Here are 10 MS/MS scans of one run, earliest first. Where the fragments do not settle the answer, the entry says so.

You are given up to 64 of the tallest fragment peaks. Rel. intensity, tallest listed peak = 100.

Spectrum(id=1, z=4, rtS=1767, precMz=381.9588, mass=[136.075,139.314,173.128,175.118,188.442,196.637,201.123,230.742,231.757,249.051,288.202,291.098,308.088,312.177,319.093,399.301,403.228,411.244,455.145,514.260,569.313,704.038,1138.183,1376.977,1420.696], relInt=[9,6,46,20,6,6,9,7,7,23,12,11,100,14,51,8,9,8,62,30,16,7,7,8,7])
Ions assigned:
175.118  y1 +R
312.177  y2 +H
411.244  y3 +V
569.313  y5 +GT
201.123  b2 +SL
173.128  a2
514.260  int LRDE
Top hit: SLLRDEIEGTVHR (highly likely, 90%)

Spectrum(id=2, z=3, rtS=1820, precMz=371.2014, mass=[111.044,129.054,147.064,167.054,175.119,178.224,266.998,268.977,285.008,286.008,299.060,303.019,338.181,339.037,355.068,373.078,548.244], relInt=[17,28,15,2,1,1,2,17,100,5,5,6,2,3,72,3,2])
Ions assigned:
175.119  y1 +R
338.181  y2 +Y
548.244  b4
Top hit: FREDLLYR (highly likely, 90%)

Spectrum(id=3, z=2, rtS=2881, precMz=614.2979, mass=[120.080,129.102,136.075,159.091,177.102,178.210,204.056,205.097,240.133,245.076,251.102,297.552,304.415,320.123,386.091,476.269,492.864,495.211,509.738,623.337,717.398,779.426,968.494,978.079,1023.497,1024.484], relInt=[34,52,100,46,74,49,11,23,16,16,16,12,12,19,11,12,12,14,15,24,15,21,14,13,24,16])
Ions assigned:
476.269  y4
623.337  y5 +F
779.426  y7 +GV
1023.497  y9 +DE
205.097  b2 +GF
320.123  b3 +D
129.102  y1-H2O
177.102  a2
120.080  Imm-F
Top hit: GFDEGVFESIK (almost certain, 99%)

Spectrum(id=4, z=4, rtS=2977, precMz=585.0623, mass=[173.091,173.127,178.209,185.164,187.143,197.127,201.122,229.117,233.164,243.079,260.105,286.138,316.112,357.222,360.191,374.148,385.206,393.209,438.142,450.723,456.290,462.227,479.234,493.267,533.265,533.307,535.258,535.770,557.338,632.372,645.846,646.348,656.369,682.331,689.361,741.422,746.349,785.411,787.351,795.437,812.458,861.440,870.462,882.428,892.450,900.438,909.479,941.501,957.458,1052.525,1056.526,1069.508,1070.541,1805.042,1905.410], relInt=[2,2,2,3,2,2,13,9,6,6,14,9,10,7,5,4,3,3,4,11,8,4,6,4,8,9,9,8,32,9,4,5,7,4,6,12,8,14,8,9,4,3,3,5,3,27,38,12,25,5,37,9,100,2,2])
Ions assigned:
462.227  y4
533.265  y5 +A
646.348  y6 +L
861.440  y8 +SQ
645.846  b11++
689.361  b12++ +S
185.164  a2
Top hit: VLKDPEHLMLNSVSQLAEGTR (highly likely, 90%)
Likely interfering peptide: VC[Carbamidomethyl]NYVSWIK, charge 2, m/z 584.79; its peaks: b2 260.105, b3 374.148, y4 533.307, y5 632.372, y6 795.437, y7 909.479, y8 1069.508

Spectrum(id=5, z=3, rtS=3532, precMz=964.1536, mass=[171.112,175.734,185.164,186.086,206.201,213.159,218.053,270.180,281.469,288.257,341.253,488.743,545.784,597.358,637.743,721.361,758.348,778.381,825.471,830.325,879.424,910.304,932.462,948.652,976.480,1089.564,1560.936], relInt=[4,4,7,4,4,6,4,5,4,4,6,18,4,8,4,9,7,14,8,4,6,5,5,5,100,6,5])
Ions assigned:
721.361  y6
778.381  y7 +G
879.424  y8 +T
976.480  y9 +P
488.743  y9++
1089.564  y10 +I
171.112  int LG
186.086  int NA
270.180  int LGV
Top hit: SLGVDLIDVSSGGTSVNAEIPTGPGYQTR (about even, 60%)

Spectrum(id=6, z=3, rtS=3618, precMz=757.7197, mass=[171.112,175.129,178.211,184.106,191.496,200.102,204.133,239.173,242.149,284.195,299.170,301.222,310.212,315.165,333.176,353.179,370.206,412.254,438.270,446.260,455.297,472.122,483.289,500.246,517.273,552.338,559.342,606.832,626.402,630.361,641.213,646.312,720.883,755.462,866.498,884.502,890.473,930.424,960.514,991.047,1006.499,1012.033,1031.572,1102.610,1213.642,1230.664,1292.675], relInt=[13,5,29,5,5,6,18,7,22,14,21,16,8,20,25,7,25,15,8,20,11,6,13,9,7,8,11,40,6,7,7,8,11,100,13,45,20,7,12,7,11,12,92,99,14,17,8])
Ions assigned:
204.133  y2 +GK
333.176  y3 +E
446.260  y4 +I
171.112  b2 +VA
315.165  y3-H2O
1213.642  b11-NH3
606.832  b11-H2O++
242.149  int IAG
Top hit: VAEIAGEYLRKGSQC[Carbamidomethyl]YIEGK (highly likely, 90%)

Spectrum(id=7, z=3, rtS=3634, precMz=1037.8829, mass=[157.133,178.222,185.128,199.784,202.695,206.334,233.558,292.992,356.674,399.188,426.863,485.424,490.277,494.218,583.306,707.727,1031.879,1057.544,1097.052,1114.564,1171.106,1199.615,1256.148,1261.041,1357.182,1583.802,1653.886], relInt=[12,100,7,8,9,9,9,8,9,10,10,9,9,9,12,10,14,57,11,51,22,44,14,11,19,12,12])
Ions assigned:
1057.544  y20++
1114.564  y21++ +N
1171.106  y22++ +L
1199.615  y23++ +G
1256.148  y24++ +L
1357.182  y26++ +SD
185.128  b2 +AI
583.306  b6-H2O
157.133  a2
1031.879  p-H2O+++
Top hit: AILTSDLGLNPSSAGTTIRVPMPALTEETR (about even, 60%)

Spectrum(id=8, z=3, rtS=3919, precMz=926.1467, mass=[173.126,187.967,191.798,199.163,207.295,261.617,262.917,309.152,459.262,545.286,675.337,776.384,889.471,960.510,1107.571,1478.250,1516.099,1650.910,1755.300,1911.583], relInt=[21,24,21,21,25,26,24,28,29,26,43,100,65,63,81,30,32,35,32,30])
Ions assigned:
459.262  y4
675.337  y6 +TD
776.384  y7 +T
889.471  y8 +I
960.510  y9 +A
1107.571  y10 +F
545.286  y10-H2O++
Top hit: ANPDYFAGKPAVDPLIFAITTDANVR (about even, 60%)

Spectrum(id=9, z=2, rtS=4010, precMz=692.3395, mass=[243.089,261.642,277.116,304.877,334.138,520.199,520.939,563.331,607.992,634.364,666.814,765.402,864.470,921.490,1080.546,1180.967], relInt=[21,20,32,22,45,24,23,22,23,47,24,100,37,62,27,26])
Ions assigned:
634.364  y6
765.402  y7 +M
864.470  y8 +V
1080.546  y10 +SE
Top hit: M[Oxidation]RSEVMSVSSVR (highly likely, 90%)

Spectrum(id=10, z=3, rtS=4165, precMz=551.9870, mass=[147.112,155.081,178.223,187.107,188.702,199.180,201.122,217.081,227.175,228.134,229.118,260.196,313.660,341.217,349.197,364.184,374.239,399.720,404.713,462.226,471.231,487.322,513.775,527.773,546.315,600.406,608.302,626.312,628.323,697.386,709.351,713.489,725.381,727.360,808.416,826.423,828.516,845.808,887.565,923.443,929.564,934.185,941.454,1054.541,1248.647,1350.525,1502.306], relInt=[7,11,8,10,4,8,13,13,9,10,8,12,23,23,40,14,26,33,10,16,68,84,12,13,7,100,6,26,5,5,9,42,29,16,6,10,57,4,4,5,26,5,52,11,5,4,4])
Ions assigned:
147.112  y1 +K
260.196  y2 +L
600.406  y6
713.489  y7 +L
487.322  y9++ +LF
941.454  b10
471.231  b10++
1054.541  b11 +L
527.773  b11++
923.443  b10-H2O
462.226  b10-H2O++
546.315  p-NH3+++
199.180  int LI-CO
227.175  int LI
228.134  int AGV
341.217  int GLIG
374.239  int LFL
Top hit: HAMGAGVGLFLGLIGLK (highly likely, 85%) or HAMGAGVGLFLLGIGLK (less likely, 5%)

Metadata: Proteolysis: trypsin. MS instrument: Orbitrap Fusion Lumos | fragmentation: HCD.